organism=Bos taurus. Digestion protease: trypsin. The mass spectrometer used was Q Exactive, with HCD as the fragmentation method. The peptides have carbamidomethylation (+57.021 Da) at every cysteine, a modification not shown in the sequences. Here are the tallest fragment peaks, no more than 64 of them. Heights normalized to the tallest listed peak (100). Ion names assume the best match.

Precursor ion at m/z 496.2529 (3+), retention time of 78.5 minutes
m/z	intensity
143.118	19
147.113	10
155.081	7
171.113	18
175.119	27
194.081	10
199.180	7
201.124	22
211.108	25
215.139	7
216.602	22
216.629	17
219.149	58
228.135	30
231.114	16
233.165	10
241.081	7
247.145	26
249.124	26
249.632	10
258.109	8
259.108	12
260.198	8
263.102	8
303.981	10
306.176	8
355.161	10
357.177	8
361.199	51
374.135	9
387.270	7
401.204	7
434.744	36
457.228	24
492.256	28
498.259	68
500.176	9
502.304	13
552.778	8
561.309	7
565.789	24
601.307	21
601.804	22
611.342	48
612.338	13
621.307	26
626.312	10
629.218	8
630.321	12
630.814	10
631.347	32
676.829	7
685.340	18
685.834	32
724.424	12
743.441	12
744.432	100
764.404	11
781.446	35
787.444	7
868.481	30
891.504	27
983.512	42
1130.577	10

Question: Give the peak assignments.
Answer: 175.119 [y1 +R] | 361.199 [y2 +W] | 498.259 [y3 +H] | 249.632 [y3++] | 611.342 [y4 +L] | 306.176 [y4++] | 724.424 [y5 +L] | 781.446 [y6 +G] | 868.481 [y7 +S] | 434.744 [y7++] | 983.512 [y8 +D] | 492.256 [y8++] | 1130.577 [y9 +F] | 565.789 [y9++] | 630.321 [y10++ +E] | 228.135 [b2 +VQ] | 357.177 [b3 +E] | 621.307 [y10-H2O++] | 685.340 [y11-H2O++] | 685.834 [y11-NH3++] | 211.108 [b2-NH3] | 143.118 [internal GL-CO] | 171.113 [internal GL] | 258.109 [internal QE] | 263.102 [internal FD]

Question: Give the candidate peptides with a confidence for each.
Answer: VQEFDSGLLHWR (confidence 99%)

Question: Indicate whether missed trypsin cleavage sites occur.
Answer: Count: 0.

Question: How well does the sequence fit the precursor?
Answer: Calculated m/z 496.2528 implies an error of +0.3 ppm.